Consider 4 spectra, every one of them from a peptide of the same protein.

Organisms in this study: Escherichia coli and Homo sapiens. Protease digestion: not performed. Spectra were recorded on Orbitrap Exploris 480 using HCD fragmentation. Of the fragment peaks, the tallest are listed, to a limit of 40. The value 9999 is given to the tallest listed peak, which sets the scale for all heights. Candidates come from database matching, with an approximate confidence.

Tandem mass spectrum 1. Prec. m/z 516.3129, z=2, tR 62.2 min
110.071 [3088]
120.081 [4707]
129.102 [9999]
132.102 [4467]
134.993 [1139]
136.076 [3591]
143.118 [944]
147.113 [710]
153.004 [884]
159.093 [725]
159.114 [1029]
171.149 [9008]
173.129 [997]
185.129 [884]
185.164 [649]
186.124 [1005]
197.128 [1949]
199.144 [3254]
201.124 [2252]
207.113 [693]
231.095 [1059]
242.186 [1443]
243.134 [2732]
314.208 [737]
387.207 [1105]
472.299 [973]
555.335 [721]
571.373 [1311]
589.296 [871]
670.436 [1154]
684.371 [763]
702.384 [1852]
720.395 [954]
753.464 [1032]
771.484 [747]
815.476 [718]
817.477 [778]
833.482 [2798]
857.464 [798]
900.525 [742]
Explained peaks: [(132.102, "y1 +I"), (720.395, "y6"), (833.482, "y7 +L"), (199.144, "b2 +VV"), (571.373, "b5 +LKM"), (670.436, "b6 +V"), (771.484, "b7 +T"), (900.525, "b8 +E"), (243.134, "y2-H2O"), (702.384, "y6-H2O"), (815.476, "y7-H2O"), (753.464, "b7-H2O"), (171.149, "a2"), (173.129, "internal-VT-CO"), (201.124, "internal-VT"), (242.186, "internal-LK"), (472.299, "internal-VLKM")]
Best match: VVLKMVTEI (99%)

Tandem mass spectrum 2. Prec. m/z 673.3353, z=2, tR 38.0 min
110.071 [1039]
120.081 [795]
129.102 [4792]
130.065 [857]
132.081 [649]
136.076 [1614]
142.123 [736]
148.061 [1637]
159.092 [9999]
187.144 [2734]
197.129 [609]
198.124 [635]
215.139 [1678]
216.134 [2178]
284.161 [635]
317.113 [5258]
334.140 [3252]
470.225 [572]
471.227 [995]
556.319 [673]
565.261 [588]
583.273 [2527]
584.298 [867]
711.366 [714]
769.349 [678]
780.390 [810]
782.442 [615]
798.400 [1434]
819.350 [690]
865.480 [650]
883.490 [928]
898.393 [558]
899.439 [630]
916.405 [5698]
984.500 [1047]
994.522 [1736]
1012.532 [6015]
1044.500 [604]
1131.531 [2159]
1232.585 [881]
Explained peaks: [(148.061, "y1 +E"), (334.140, "y2 +W"), (819.350, "y7"), (916.405, "y8 +P"), (1044.500, "y9 +K"), (1131.531, "y10 +S"), (1232.585, "y11 +T"), (215.139, "b2 +LT"), (782.442, "b8"), (883.490, "b9 +T"), (1012.532, "b10 +E"), (898.393, "y8-H2O"), (197.129, "b2-H2O"), (284.161, "b3-H2O"), (865.480, "b9-H2O"), (994.522, "b10-H2O"), (187.144, "a2"), (198.124, "internal-SK-H2O"), (216.134, "internal-SK"), (583.273, "internal-PPGTTE"), (159.092, "imm W")]
Best match: LTSKPPGTTEWE (99%)

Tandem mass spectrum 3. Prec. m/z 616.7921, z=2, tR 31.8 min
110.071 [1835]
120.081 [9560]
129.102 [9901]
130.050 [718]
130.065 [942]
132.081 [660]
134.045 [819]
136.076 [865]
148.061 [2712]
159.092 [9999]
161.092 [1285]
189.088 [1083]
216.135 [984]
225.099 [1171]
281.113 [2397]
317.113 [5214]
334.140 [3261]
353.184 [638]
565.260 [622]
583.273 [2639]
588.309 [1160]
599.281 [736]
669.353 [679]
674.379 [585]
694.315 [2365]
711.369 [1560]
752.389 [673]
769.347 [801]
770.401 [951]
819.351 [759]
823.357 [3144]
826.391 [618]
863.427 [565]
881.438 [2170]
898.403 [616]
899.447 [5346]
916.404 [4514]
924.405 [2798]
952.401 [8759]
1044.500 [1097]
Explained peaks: [(148.061, "y1 +E"), (334.140, "y2 +W"), (819.351, "y7"), (916.404, "y8 +P"), (1044.500, "y9 +K"), (189.088, "b2 +TS"), (669.353, "b7"), (770.401, "b8 +T"), (899.447, "b9 +E"), (130.050, "y1-H2O"), (752.389, "b8-H2O"), (881.438, "b9-H2O"), (161.092, "a2"), (353.184, "internal-PPGT"), (583.273, "internal-PPGTTE"), (159.092, "imm W")]
Best match: TSKPPGTTEWE (99%)

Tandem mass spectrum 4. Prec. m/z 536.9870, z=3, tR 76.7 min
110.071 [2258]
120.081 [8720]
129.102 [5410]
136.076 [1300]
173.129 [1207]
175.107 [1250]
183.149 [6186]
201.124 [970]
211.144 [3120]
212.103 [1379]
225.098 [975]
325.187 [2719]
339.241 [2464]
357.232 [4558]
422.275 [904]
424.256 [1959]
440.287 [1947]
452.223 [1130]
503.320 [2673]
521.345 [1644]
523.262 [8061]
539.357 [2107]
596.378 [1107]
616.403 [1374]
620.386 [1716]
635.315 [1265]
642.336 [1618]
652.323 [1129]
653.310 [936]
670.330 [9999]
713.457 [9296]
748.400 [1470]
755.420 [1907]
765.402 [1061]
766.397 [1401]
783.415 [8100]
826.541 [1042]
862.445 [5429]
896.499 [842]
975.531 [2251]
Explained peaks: [(175.107, "y2 +GV"), (503.320, "y5 +KTV"), (616.403, "y6 +I"), (713.457, "y7 +P"), (357.232, "y7++"), (826.541, "y8 +L"), (225.098, "b2 +HS"), (452.223, "b4 +LN"), (523.262, "b5 +A"), (670.330, "b6 +F"), (783.415, "b7 +L"), (896.499, "b8 +L"), (652.323, "b6-H2O"), (653.310, "b6-NH3"), (765.402, "b7-H2O"), (642.336, "a6"), (755.420, "a7"), (173.129, "internal-SL-CO"), (183.149, "internal-LP-CO"), (201.124, "internal-SL"), (211.144, "internal-LP"), (339.241, "internal-PIK"), (440.287, "internal-PIKT"), (539.357, "internal-PIKTV"), (596.378, "internal-PIKTVG"), (110.071, "imm H"), (120.081, "imm F")]
Best match: HSLNAFLLPIKTVGV (99%)

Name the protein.
GMP synthase [glutamine-hydrolyzing] (GMPS, P49915, Homo sapiens).

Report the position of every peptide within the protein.
HSLNAFLLPIKTVGV (505-519), VVLKMVTEI (661-669), LTSKPPGTTEWE (682-693), TSKPPGTTEWE (683-693).

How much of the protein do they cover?
A total of 36 of 693 residues (5%).